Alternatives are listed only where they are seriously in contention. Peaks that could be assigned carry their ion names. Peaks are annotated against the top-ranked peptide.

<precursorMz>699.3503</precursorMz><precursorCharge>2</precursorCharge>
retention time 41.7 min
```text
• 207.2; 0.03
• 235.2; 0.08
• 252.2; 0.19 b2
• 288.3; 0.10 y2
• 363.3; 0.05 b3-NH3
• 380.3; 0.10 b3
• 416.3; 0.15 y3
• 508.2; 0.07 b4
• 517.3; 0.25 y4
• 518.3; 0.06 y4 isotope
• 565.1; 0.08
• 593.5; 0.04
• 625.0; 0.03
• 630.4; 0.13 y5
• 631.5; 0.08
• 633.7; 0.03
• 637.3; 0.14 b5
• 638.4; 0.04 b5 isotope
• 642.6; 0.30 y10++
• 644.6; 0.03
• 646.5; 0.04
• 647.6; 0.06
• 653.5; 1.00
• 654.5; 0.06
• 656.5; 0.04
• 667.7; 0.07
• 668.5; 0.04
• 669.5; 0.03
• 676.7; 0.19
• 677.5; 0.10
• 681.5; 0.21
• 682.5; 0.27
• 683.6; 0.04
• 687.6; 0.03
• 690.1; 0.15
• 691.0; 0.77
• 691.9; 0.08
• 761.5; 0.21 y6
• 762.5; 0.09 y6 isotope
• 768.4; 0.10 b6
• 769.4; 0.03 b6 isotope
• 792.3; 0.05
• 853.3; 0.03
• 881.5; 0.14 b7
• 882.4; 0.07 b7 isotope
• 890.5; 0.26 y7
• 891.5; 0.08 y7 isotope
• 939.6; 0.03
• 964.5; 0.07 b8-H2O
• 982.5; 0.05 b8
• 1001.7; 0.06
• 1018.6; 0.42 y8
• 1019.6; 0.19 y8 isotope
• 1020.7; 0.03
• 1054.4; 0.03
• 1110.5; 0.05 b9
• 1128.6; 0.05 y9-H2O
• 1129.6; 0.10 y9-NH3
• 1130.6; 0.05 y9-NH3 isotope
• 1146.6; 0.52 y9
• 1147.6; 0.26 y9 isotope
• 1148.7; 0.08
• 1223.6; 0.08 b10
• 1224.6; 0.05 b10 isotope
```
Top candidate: (cam)-GHQQEMLTQIR [65%] or GH(cam)QQEMLTQIR [15%]
These differ only in where the modification sits.

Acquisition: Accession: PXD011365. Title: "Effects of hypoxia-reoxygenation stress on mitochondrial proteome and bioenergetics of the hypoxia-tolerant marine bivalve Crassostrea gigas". Species of origin: Magallana gigas. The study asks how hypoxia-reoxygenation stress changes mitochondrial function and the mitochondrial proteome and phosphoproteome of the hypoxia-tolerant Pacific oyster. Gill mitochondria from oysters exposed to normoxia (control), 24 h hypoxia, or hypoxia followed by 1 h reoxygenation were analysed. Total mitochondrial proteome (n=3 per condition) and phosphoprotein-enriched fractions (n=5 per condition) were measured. Recorded for this sample: material: gill mitochondria; extract: phosphoprotein-enriched mitochondrial proteins. Enzyme used for proteolysis: trypsin. Fragmentation method: CID. Fragments were measured at unit resolution, so match them within 0.5 m/z.